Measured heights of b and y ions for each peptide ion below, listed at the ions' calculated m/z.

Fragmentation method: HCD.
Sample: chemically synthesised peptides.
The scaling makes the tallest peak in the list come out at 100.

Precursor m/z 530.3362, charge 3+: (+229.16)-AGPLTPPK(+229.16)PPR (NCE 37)
175.119 15 y1
272.172 2 y2
301.207 21 b1
358.229 51 b2
363.745 1 y4²⁺
369.224 31 y3
412.271 8 y5²⁺
460.798 100 y6²⁺
511.321 12 y7²⁺
567.863 2 y8²⁺
568.366 61 b4
610.892 52 b8²⁺
616.390 17 y9²⁺
644.901 33 y10²⁺
659.418 2 b9²⁺
669.413 59 b5
726.482 4 y4
766.466 4 b6
823.535 33 y5
920.588 78 y6
1021.636 10 y7
1134.720 4 y8

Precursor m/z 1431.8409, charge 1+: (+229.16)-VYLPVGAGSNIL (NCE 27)
329.239 11 b1
492.302 28 b2
605.386 100 b3
631.341 3 y7
702.439 5 b4
801.507 56 b5
827.462 73 y9
858.529 12 b6
929.566 25 b7
940.546 13 y10
986.587 12 b8
1073.619 13 b9
1103.609 9 y11
1187.662 26 b10
1300.746 37 b11

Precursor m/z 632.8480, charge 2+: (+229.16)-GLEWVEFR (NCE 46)
175.119 52 y1
287.192 25 b1
322.187 60 y2
400.276 24 b2
451.230 5 y3
529.318 100 b3
550.298 5 y4
715.398 38 b4
736.378 12 y5
814.466 8 b5
865.420 2 y6
943.509 4 b6
978.504 1 y7

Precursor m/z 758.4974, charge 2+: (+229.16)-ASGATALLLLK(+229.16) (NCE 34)
301.207 43 b1
376.276 100 y1
388.239 23 b2
445.261 13 b3
489.360 56 y2
516.298 27 b4
602.444 56 y3
617.346 29 b5
688.383 45 b6
715.528 43 y4
801.467 79 b7
828.612 29 y5
899.649 21 y6
914.551 66 b8
1000.697 19 y7
1027.635 53 b9
1071.734 7 y8
1128.755 16 y9
1140.719 27 b10
1215.787 27 y10

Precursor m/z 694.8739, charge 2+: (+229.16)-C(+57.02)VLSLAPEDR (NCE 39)
175.119 100 y1
290.146 42 y2
390.201 73 b1
419.188 2 y3
489.269 43 b2
516.241 22 y4
587.278 11 y5
602.353 38 b3
689.385 61 b4
700.362 7 y6
787.394 14 y7
802.469 21 b5
873.507 16 b6
900.479 16 y8
999.547 12 y9

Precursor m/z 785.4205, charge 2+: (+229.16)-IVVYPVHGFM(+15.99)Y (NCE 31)
329.117 15 y2
343.254 19 b1
442.323 21 b2
476.185 4 y3
519.321 32 b7²⁺
533.206 4 y4
541.391 45 b3
547.832 71 b8²⁺
621.366 31 b9²⁺
670.265 27 y5
694.884 26 b10²⁺
704.454 88 b4
769.334 1 y6
801.507 15 b5
866.387 11 y7
900.576 100 b6
1029.450 4 y8
1037.635 16 b7
1094.656 4 b8
1128.518 2 y9
1227.587 4 y10
1241.724 1 b9